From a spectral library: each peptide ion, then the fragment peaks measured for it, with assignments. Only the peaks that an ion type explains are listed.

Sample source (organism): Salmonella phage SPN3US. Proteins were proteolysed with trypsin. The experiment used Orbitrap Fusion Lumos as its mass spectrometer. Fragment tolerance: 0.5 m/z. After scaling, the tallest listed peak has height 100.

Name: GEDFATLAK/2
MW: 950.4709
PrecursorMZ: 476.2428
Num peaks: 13
120.1 51 imm F
129.1 51 y1-H2O
147.1 47 y1
159.1 100 a2
169.1 32 b2-H2O
187.2 98 b2
218.2 33 y2
302.2 26 b3
331.2 21 y3
432.3 40 y4
449.4 21 b4
503.3 38 y5
734.3 59 b7
ID confidence: 99%

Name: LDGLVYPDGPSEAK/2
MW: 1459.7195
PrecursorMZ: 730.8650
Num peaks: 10
218.2 27 y2
229.2 16 b2
286.2 100 b3
330.3 32 y3-NH3
371.3 52 a4
399.3 20 b4
588.3 42 y6
800.5 73 y8
930.5 97 b9
963.5 29 y9
ID confidence: 98%

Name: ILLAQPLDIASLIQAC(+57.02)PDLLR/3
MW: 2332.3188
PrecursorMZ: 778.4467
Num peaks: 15
175.2 53 y1
199.2 61 a2
201.1 37 y3^2+
227.1 100 b2
340.3 31 b3
401.3 48 y3
411.3 36 b4
539.3 40 b5
613.4 91 y5
773.4 77 y6
844.4 95 y7
845.3 62 y7 M+1
864.4 31 b8
972.5 75 y8
1085.5 33 y9
ID confidence: 99%

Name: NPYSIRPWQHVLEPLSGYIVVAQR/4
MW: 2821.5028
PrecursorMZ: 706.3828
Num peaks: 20
136.1 65 imm Y
175.2 11 y1
303.2 10 y2
374.2 37 y3
473.3 69 y4
474.3 25 y4 M+1
572.4 100 y5
640.3 10 b10^2+ or b16^3+
685.5 33 y6
686.5 15 y6 M+1
690.2 19 b11^2+
746.6 18 b12^2+
811.2 69 b13^2+
859.5 12 b14^2+
905.5 9 y8
916.2 13 b15^2+
988.5 42 b17^2+
992.5 11 y9
993.5 7 y9 M+1
1069.8 21 b18^2+
ID confidence: 99%

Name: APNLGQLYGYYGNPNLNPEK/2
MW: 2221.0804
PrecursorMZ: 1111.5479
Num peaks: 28
141.1 14 a2
147.1 14 y1
169.2 12 b2
283.2 49 b3
355.2 10 y3-H2O
368.3 37 a4
373.3 100 y3
396.3 32 b4
425.4 15 a5
453.3 20 b5
470.3 36 y4-NH3
487.3 45 y4
553.4 12 a6
564.3 20 b6-NH3
581.3 36 b6
600.4 13 y5
666.4 21 a7
677.4 21 b7-NH3
694.4 28 b7
794.4 15 y7-NH3
811.5 94 y7
812.5 21 y7 M+1
840.5 12 b8-NH3
857.4 14 b8
925.5 12 y8
982.5 34 y9
1145.6 21 y10
1365.6 18 y12
ID confidence: 99%